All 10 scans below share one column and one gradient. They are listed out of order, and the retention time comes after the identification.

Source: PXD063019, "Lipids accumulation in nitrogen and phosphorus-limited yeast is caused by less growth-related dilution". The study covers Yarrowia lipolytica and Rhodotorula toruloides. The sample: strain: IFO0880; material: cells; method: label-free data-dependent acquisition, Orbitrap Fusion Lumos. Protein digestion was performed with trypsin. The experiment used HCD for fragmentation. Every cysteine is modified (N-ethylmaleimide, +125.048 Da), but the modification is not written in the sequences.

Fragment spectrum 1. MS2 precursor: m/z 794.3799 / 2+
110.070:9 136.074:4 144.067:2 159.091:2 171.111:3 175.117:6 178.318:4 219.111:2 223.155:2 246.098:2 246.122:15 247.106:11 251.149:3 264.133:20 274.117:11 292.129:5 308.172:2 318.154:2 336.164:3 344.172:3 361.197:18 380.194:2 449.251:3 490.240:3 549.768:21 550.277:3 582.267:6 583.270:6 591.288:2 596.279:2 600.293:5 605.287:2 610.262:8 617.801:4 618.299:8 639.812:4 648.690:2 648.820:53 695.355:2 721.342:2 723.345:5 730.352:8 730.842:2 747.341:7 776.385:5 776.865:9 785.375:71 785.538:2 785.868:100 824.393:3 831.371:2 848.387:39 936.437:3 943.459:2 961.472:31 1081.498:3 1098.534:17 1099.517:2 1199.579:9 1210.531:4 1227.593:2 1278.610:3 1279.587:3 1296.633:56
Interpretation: QYPTHLTEQEWR, probability 0.99
Peak identities:
110.070 9 imm(H)
136.074 4 imm(Y)
144.067 2 ?
159.091 2 imm(W)
171.111 3 ?
175.117 6 y1
178.318 4 ?
219.111 2 ?
223.155 2 int. HL-CO
246.098 2 ?
246.122 15 ?
247.106 11 ?
251.149 3 int. HL
264.133 20 a2
274.117 11 b2-H2O
292.129 5 b2
308.172 2 ?
318.154 2 int. PTH-H2O
336.164 3 int. PTH
344.172 3 y2-NH3
361.197 18 y2
380.194 2 ?
449.251 3 int. PTHL
490.240 3 y3
549.768 21 b9^2+
550.277 3 ?
582.267 6 ?
583.270 6 ?
591.288 2 y9-H2O^2+
596.279 2 ?
600.293 5 y9^2+
605.287 2 ?
610.262 8 b5-NH3
617.801 4 ?
618.299 8 y4
639.812 4 y10-H2O^2+
648.690 2 ?
648.820 53 y10^2+
695.355 2 ?
721.342 2 y11-H2O^2+
723.345 5 b6-NH3
730.352 8 y11^2+
730.842 2 ?
747.341 7 y5
776.385 5 ?
776.865 9 ?
785.375 71 p-H2O^2+
785.538 2 ?
785.868 100 p-NH3^2+
824.393 3 b7-NH3
831.371 2 ?
848.387 39 y6
936.437 3 ?
943.459 2 y7-H2O
961.472 31 y7
1081.498 3 b9-NH3
1098.534 17 ?
1099.517 2 ?
1199.579 9 y9
1210.531 4 b10-NH3
1227.593 2 ?
1278.610 3 y10-H2O
1279.587 3 ?
1296.633 56 y10
RT (min): 40.9

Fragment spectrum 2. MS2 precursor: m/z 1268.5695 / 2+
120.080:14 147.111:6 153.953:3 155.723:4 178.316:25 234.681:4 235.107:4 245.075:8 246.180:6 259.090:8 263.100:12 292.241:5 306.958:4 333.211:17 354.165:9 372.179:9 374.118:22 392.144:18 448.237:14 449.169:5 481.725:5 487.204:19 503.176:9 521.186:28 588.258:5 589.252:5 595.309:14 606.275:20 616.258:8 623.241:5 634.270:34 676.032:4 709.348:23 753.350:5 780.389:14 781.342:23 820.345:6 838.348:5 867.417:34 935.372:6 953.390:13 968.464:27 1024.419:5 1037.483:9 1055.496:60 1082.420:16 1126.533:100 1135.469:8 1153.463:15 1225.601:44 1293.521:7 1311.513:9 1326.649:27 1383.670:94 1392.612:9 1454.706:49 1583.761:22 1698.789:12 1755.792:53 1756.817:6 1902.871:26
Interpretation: FDEELFGDEAGTVASTSANFDSVK, probability 0.99
Peak identities:
120.080 14 imm(F)
147.111 6 y1
153.953 3 ?
155.723 4 ?
178.316 25 ?
234.681 4 ?
235.107 4 a2
245.075 8 int. DE
246.180 6 y2
259.090 8 int. EE
263.100 12 b2
292.241 5 ?
306.958 4 ?
333.211 17 y3
354.165 9 ?
372.179 9 ?
374.118 22 int. DEE
392.144 18 b3
448.237 14 y4
449.169 5 ?
481.725 5 ?
487.204 19 int. DEEL
503.176 9 b4-H2O
521.186 28 b4
588.258 5 ?
589.252 5 ?
595.309 14 y5
606.275 20 a5
616.258 8 b5-H2O
623.241 5 ?
634.270 34 b5
676.032 4 ?
709.348 23 y6
753.350 5 ?
780.389 14 y7
781.342 23 b6
820.345 6 b7-H2O
838.348 5 b7
867.417 34 y8
935.372 6 b8-H2O
953.390 13 b8
968.464 27 y9
1024.419 5 ?
1037.483 9 y10-H2O
1055.496 60 y10
1082.420 16 b9
1126.533 100 y11
1135.469 8 ?
1153.463 15 b10
1225.601 44 y12
1293.521 7 b12-H2O
1311.513 9 ?
1326.649 27 y13
1383.670 94 y14
1392.612 9 ?
1454.706 49 y15
1583.761 22 y16
1698.789 12 y17
1755.792 53 y18
1756.817 6 ?
1902.871 26 y19
RT (min): 77.7

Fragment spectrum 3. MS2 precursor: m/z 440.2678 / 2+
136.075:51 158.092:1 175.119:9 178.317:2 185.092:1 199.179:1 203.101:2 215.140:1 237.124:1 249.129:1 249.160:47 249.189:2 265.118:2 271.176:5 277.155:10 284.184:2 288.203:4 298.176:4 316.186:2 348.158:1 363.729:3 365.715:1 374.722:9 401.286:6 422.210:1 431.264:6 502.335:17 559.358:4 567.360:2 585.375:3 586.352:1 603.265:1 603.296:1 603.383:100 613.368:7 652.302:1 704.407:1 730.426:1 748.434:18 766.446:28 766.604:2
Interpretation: LYTTIIR, probability 0.98
Peak identities:
136.075 51 imm(Y)
158.092 1 y1-NH3
175.119 9 y1
178.317 2 ?
185.092 1 int. TT-H2O
199.179 1 ?
203.101 2 int. TT
215.140 1 int. TI
237.124 1 int. YT-CO
249.129 1 ?
249.160 47 a2
249.189 2 ?
265.118 2 int. YT
271.176 5 y2-NH3
277.155 10 b2
284.184 2 ?
288.203 4 y2
298.176 4 int. TTI-H2O
316.186 2 int. TTI
348.158 1 ?
363.729 3 ?
365.715 1 ?
374.722 9 y6-H2O^2+
401.286 6 y3
422.210 1 ?
431.264 6 p-H2O^2+
502.335 17 y4
559.358 4 ?
567.360 2 ?
585.375 3 y5-H2O
586.352 1 y5-NH3
603.265 1 ?
603.296 1 ?
603.383 100 y5
613.368 7 ?
652.302 1 ?
704.407 1 ?
730.426 1 ?
748.434 18 y6-H2O
766.446 28 y6
766.604 2 ?
RT (min): 46.4

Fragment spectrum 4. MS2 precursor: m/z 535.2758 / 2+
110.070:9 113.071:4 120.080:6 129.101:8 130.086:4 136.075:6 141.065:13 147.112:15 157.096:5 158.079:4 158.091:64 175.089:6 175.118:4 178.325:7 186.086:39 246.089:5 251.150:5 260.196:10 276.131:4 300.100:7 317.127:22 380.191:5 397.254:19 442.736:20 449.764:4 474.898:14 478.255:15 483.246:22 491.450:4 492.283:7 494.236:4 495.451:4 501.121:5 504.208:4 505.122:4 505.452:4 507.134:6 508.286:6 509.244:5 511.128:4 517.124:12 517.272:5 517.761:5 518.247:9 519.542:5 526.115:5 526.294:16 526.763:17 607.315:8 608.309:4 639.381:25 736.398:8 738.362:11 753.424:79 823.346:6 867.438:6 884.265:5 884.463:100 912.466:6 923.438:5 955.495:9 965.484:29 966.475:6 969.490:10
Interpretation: NAMNLEHLK, probability 0.99
Peak identities:
110.070 9 imm(H)
113.071 4 ?
120.080 6 ?
129.101 8 y1-H2O
130.086 4 y1-NH3
136.075 6 ?
141.065 13 ?
147.112 15 y1
157.096 5 ?
158.079 4 ?
158.091 64 a2
175.089 6 ?
175.118 4 ?
178.325 7 ?
186.086 39 b2
246.089 5 int. MN
251.150 5 int. HL
260.196 10 y2
276.131 4 ?
300.100 7 b3-NH3
317.127 22 b3
380.191 5 int. LEH
397.254 19 y3
442.736 20 y7^2+
449.764 4 ?
474.898 14 ?
478.255 15 y8^2+
483.246 22 ?
491.450 4 ?
492.283 7 ?
494.236 4 int. NLEH
495.451 4 ?
501.121 5 ?
504.208 4 ?
505.122 4 ?
505.452 4 ?
507.134 6 ?
508.286 6 y4-H2O
509.244 5 ?
511.128 4 ?
517.124 12 ?
517.272 5 ?
517.761 5 ?
518.247 9 ?
519.542 5 ?
526.115 5 ?
526.294 16 y4
526.763 17 p-NH3^2+
607.315 8 ?
608.309 4 ?
639.381 25 y5
736.398 8 y6-NH3
738.362 11 ?
753.424 79 y6
823.346 6 ?
867.438 6 y7-NH3
884.265 5 ?
884.463 100 y7
912.466 6 ?
923.438 5 b8
955.495 9 y8
965.484 29 ?
966.475 6 ?
969.490 10 ?
RT (min): 33.8

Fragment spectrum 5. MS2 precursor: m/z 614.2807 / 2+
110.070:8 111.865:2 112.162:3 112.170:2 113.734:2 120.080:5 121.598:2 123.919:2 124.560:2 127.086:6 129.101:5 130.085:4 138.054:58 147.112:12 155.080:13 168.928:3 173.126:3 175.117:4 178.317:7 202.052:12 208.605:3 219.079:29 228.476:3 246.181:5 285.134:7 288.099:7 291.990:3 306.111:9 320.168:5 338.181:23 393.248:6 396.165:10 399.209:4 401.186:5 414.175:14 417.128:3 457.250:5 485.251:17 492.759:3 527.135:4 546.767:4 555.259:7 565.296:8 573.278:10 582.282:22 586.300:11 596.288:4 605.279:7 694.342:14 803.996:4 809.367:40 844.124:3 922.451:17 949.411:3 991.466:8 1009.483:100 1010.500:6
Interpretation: AM(+15.99)SLDEGDFVK, probability 0.99
Peak identities:
110.070 8 ?
111.865 2 ?
112.162 3 ?
112.170 2 ?
113.734 2 ?
120.080 5 imm(F)
121.598 2 ?
123.919 2 ?
124.560 2 ?
127.086 6 ?
129.101 5 y1-H2O
130.085 4 y1-NH3
138.054 58 ?
147.112 12 y1
155.080 13 b2-CH4SO
168.928 3 ?
173.126 3 ?
175.117 4 ?
178.317 7 ?
202.052 12 ?
208.605 3 ?
219.079 29 b2
228.476 3 ?
246.181 5 y2
285.134 7 ?
288.099 7 b3-H2O
291.990 3 ?
306.111 9 b3
320.168 5 ?
338.181 23 ?
393.248 6 y3
396.165 10 ?
399.209 4 ?
401.186 5 b4-H2O
414.175 14 ?
417.128 3 int. DEGD
457.250 5 ?
485.251 17 ?
492.759 3 ?
527.135 4 ?
546.767 4 ?
555.259 7 ?
565.296 8 y5
573.278 10 ?
582.282 22 p-CH4SO^2+
586.300 11 ?
596.288 4 ?
605.279 7 p-H2O^2+
694.342 14 y6
803.996 4 ?
809.367 40 y7
844.124 3 ?
922.451 17 y8
949.411 3 ?
991.466 8 y9-H2O
1009.483 100 y9
1010.500 6 ?
RT (min): 44.6

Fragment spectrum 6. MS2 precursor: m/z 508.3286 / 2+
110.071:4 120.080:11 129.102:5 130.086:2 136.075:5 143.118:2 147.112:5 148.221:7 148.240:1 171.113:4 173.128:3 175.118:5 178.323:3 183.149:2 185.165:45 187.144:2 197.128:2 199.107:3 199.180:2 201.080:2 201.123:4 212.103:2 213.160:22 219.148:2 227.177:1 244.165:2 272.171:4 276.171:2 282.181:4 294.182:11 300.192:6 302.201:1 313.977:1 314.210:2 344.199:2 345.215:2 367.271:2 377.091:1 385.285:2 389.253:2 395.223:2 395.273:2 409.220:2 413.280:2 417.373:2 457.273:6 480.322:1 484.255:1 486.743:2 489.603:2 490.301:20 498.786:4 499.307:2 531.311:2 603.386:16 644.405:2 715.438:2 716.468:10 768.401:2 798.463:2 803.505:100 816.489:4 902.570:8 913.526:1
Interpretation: IVSLITTIR, probability 0.99
Peak identities:
110.071 4 ?
120.080 11 ?
129.102 5 ?
130.086 2 ?
136.075 5 ?
143.118 2 ?
147.112 5 ?
148.221 7 ?
148.240 1 ?
171.113 4 ?
173.128 3 int. SL-CO
175.118 5 y1
178.323 3 ?
183.149 2 ?
185.165 45 a2
187.144 2 ?
197.128 2 ?
199.107 3 ?
199.180 2 int. LI-CO
201.080 2 ?
201.123 4 int. SL
212.103 2 ?
213.160 22 b2
219.148 2 ?
227.177 1 int. LI
244.165 2 ?
272.171 4 ?
276.171 2 ?
282.181 4 b3-H2O
294.182 11 ?
300.192 6 b3
302.201 1 y5^2+
313.977 1 ?
314.210 2 int. SLI
344.199 2 ?
345.215 2 ?
367.271 2 ?
377.091 1 ?
385.285 2 a4
389.253 2 y3
395.223 2 ?
395.273 2 b4-H2O
409.220 2 ?
413.280 2 b4
417.373 2 ?
457.273 6 ?
480.322 1 ?
484.255 1 ?
486.743 2 ?
489.603 2 ?
490.301 20 y4
498.786 4 ?
499.307 2 ?
531.311 2 ?
603.386 16 y5
644.405 2 ?
715.438 2 ?
716.468 10 y6
768.401 2 ?
798.463 2 ?
803.505 100 y7
816.489 4 ?
902.570 8 y8
913.526 1 ?
RT (min): 65.4

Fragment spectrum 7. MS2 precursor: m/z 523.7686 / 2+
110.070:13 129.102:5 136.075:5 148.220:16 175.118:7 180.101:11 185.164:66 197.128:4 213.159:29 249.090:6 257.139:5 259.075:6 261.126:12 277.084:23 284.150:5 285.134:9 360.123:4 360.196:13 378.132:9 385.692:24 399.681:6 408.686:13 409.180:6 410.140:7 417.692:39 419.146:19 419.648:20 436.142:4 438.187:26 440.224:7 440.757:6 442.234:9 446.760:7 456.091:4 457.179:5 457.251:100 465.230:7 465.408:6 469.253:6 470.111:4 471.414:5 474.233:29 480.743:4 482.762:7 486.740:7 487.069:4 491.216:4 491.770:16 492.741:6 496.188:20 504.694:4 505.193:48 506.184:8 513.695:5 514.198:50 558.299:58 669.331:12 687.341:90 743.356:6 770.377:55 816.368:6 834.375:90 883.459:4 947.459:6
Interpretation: VLM(+15.99)ETPANR, probability 0.99
Peak identities:
110.070 13 ?
129.102 5 ?
136.075 5 ?
148.220 16 ?
175.118 7 y1
180.101 11 ?
185.164 66 a2
197.128 4 ?
213.159 29 b2
249.090 6 int. M(+15.99)E-CO
257.139 5 ?
259.075 6 int. M(+15.99)E-H2O
261.126 12 int. LM(+15.99)
277.084 23 int. M(+15.99)E
284.150 5 ?
285.134 9 ?
360.123 4 int. M(+15.99)ET-H2O
360.196 13 b3
378.132 9 int. M(+15.99)ET
385.692 24 y7-CH4SO^2+
399.681 6 ?
408.686 13 y7-H2O^2+
409.180 6 y7-NH3^2+
410.140 7 ?
417.692 39 y7^2+
419.146 19 ?
419.648 20 ?
436.142 4 ?
438.187 26 ?
440.224 7 y4-NH3
440.757 6 ?
442.234 9 y8-CH4SO^2+
446.760 7 ?
456.091 4 ?
457.179 5 ?
457.251 100 y4
465.230 7 y8-H2O^2+
465.408 6 ?
469.253 6 ?
470.111 4 ?
471.414 5 ?
474.233 29 y8^2+
480.743 4 ?
482.762 7 ?
486.740 7 ?
487.069 4 ?
491.216 4 int. LM(+15.99)ET
491.770 16 p-CH4SO^2+
492.741 6 ?
496.188 20 ?
504.694 4 ?
505.193 48 ?
506.184 8 ?
513.695 5 ?
514.198 50 ?
558.299 58 y5
669.331 12 b6-H2O
687.341 90 b6
743.356 6 ?
770.377 55 y7-CH4SO
816.368 6 y7-H2O
834.375 90 y7
883.459 4 y8-CH4SO
947.459 6 y8
RT (min): 21.1

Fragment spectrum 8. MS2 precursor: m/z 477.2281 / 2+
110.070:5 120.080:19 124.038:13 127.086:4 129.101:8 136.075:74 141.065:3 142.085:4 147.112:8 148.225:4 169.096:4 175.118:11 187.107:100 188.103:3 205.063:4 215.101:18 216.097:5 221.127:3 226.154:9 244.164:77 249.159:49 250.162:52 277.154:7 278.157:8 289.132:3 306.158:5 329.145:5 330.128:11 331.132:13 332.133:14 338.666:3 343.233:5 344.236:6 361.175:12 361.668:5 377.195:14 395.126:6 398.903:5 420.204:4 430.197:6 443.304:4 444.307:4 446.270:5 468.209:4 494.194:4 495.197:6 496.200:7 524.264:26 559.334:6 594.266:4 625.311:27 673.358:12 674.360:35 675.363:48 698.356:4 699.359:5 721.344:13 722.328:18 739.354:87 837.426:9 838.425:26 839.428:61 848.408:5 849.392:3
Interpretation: DVNTFAMR, probability 0.99
Peak identities:
110.070 5 ?
120.080 19 imm(F)
124.038 13 ?
127.086 4 ?
129.101 8 ?
136.075 74 ?
141.065 3 ?
142.085 4 ?
147.112 8 ?
148.225 4 ?
169.096 4 ?
175.118 11 y1
187.107 100 a2
188.103 3 ?
205.063 4 ?
215.101 18 b2
216.097 5 ?
221.127 3 ?
226.154 9 ?
244.164 77 ?
249.159 49 ?
250.162 52 ?
277.154 7 ?
278.157 8 ?
289.132 3 y2-NH3
306.158 5 y2
329.145 5 b3
330.128 11 ?
331.132 13 ?
332.133 14 ?
338.666 3 ?
343.233 5 ?
344.236 6 ?
361.175 12 y6-H2O^2+
361.668 5 y6-NH3^2+
377.195 14 y3
395.126 6 ?
398.903 5 ?
420.204 4 ?
430.197 6 b4
443.304 4 ?
444.307 4 ?
446.270 5 ?
468.209 4 ?
494.194 4 ?
495.197 6 ?
496.200 7 ?
524.264 26 y4
559.334 6 ?
594.266 4 ?
625.311 27 y5
673.358 12 ?
674.360 35 ?
675.363 48 ?
698.356 4 ?
699.359 5 ?
721.344 13 y6-H2O
722.328 18 y6-NH3
739.354 87 y6
837.426 9 ?
838.425 26 y7
839.428 61 ?
848.408 5 ?
849.392 3 ?
RT (min): 42.1

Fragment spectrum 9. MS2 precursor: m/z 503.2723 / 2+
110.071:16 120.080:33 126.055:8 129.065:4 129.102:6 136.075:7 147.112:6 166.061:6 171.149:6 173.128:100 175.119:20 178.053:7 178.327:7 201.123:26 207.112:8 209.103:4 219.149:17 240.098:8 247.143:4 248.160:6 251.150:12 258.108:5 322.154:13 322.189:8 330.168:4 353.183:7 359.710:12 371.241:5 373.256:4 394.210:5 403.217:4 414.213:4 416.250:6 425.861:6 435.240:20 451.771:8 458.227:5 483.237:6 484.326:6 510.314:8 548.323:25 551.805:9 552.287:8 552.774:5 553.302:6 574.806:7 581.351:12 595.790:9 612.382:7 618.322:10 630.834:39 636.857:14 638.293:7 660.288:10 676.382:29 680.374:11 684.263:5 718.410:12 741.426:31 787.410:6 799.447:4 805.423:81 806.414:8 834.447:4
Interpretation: SIEQLLM(+15.99)R, probability 0.99
Peak identities:
110.071 16 ?
120.080 33 ?
126.055 8 ?
129.065 4 ?
129.102 6 ?
136.075 7 ?
147.112 6 ?
166.061 6 ?
171.149 6 ?
173.128 100 a2
175.119 20 y1
178.053 7 ?
178.327 7 ?
201.123 26 b2
207.112 8 ?
209.103 4 ?
219.149 17 ?
240.098 8 int. EQ-H2O
247.143 4 ?
248.160 6 ?
251.150 12 ?
258.108 5 int. EQ
322.154 13 y2
322.189 8 ?
330.168 4 b3
353.183 7 ?
359.710 12 ?
371.241 5 y3-CH4SO
373.256 4 ?
394.210 5 y6-H2O^2+
403.217 4 y6^2+
414.213 4 ?
416.250 6 ?
425.861 6 ?
435.240 20 y3
451.771 8 ?
458.227 5 b4
483.237 6 ?
484.326 6 y4-CH4SO
510.314 8 ?
548.323 25 y4
551.805 9 ?
552.287 8 ?
552.774 5 ?
553.302 6 b5-H2O
574.806 7 ?
581.351 12 ?
595.790 9 ?
612.382 7 y5-CH4SO
618.322 10 ?
630.834 39 ?
636.857 14 ?
638.293 7 ?
660.288 10 ?
676.382 29 y5
680.374 11 ?
684.263 5 ?
718.410 12 ?
741.426 31 y6-CH4SO
787.410 6 y6-H2O
799.447 4 ?
805.423 81 y6
806.414 8 ?
834.447 4 ?
RT (min): 56.8

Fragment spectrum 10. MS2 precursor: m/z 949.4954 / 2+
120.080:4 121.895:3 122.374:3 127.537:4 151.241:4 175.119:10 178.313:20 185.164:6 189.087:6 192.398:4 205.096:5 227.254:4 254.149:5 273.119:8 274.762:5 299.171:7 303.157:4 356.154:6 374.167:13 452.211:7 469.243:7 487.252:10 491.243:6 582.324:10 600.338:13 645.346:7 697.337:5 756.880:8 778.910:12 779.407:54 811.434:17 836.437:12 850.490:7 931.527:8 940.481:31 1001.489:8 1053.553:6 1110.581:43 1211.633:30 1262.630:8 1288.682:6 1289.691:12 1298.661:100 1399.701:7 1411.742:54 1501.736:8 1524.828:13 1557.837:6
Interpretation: TSGQLLSTGLETSSTFIR, probability 0.99
Peak identities:
120.080 4 imm(F)
121.895 3 ?
122.374 3 ?
127.537 4 ?
151.241 4 ?
175.119 10 y1
178.313 20 ?
185.164 6 ?
189.087 6 b2
192.398 4 ?
205.096 5 ?
227.254 4 ?
254.149 5 ?
273.119 8 int. SGQ
274.762 5 ?
299.171 7 int. GQL
303.157 4 ?
356.154 6 b4-H2O
374.167 13 b4
452.211 7 ?
469.243 7 b5-H2O
487.252 10 b5
491.243 6 ?
582.324 10 b6-H2O
600.338 13 b6
645.346 7 ?
697.337 5 ?
756.880 8 ?
778.910 12 ?
779.407 54 ?
811.434 17 y7
836.437 12 ?
850.490 7 ?
931.527 8 ?
940.481 31 y8
1001.489 8 ?
1053.553 6 y9
1110.581 43 y10
1211.633 30 y11
1262.630 8 ?
1288.682 6 ?
1289.691 12 ?
1298.661 100 y12
1399.701 7 ?
1411.742 54 y13
1501.736 8 ?
1524.828 13 y14
1557.837 6 ?
RT (min): 73.6